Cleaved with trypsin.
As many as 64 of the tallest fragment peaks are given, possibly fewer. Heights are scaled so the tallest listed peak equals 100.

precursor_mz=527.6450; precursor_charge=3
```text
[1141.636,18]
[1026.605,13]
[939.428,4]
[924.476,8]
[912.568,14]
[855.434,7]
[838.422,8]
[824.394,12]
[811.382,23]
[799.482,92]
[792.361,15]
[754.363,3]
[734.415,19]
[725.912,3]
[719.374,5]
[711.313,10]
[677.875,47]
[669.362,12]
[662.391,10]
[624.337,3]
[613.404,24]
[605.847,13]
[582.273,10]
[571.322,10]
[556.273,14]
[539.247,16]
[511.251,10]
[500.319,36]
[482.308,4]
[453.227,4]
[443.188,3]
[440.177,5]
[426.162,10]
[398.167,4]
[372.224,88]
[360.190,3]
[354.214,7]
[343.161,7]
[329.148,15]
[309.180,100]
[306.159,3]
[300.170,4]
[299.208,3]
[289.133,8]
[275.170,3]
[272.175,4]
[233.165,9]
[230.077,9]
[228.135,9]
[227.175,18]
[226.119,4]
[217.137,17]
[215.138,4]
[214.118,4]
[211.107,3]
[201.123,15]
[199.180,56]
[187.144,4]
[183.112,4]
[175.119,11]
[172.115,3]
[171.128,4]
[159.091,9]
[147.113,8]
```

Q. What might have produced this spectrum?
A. ILGGVDNIWIKPGAK - 99%

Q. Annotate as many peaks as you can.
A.
| m/z | ion |
|---|---|
| 147.113 | y1 |
| 275.170 | y3 |
| 372.224 | y4 |
| 500.319 | y5 |
| 613.404 | y6 |
| 799.482 | y7 |
| 912.568 | y8 |
| 1026.605 | y9 |
| 1141.636 | y10 |
| 571.322 | y10^2 |
| 677.875 | y13^2 |
| 734.415 | y14^2 |
| 227.175 | b2 |
| 669.362 | b7 |
| 201.123 | y2-NH3 |
| 354.214 | y4-H2O |
| 725.912 | y14-NH3^2 |
| 199.180 | a2 |
| 214.118 | int. GGV |
| 226.119 | int. PGA |
| 228.135 | int. NI |
| 230.077 | int. DN |
| 272.175 | int. IW-CO |
| 300.170 | int. IW |
| 343.161 | int. DNI |
| 159.091 | immonium W |

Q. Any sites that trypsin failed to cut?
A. The peptide contains none.